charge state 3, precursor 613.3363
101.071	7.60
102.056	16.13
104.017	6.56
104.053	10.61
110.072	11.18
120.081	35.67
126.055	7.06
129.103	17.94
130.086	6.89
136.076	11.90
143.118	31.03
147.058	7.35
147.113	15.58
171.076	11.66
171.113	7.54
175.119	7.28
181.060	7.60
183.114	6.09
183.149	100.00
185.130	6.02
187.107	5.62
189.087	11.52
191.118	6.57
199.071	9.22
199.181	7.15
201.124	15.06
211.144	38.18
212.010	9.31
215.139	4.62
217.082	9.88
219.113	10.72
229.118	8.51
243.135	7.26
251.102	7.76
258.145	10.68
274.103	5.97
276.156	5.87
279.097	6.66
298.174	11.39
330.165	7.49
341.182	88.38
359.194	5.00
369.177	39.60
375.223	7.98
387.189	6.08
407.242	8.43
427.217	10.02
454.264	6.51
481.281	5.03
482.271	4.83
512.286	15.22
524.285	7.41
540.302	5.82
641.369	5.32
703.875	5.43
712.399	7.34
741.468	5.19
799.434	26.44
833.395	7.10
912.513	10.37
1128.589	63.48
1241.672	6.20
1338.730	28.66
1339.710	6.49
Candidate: Q[Deamidated]SGIIPISELSSLHVEK
Reliability: very strong
Molecular formula: C81H136N20O28
Theoretical neutral mass: 1836.9833 Da
From protein: Small ribosomal subunit protein bS1 homolog (ypfD, P38494)
Position in protein: 40-56
Peak assignments: 147.11 = y1, 276.16 = y2, 375.22 = y3, 512.29 = y4, 712.40 = y6, 799.43 = y7, 912.51 = y8, 1128.59 = y10, 1241.67 = y11, 1338.73 = y12, 217.08 = b2, 274.10 = b3, 387.19 = b4, 129.10 = y1-H2O, 130.09 = y1-NH3, 258.15 = y2-H2O, 199.07 = b2-H2O, 369.18 = b4-H2O, 102.06 = a1, 189.09 = a2, 359.19 = a4, 298.17 = internal-PIS, 330.17 = internal-ISE, 427.22 = internal-PISE, 540.30 = internal-PISEL, 110.07 = imm(H)

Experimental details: Sampled organism(s): Bacillus subtilis subsp. subtilis str. 168. Conditions of this sample: strain: 168. Digestion of the proteins employed trypsin. The data come from Q Exactive.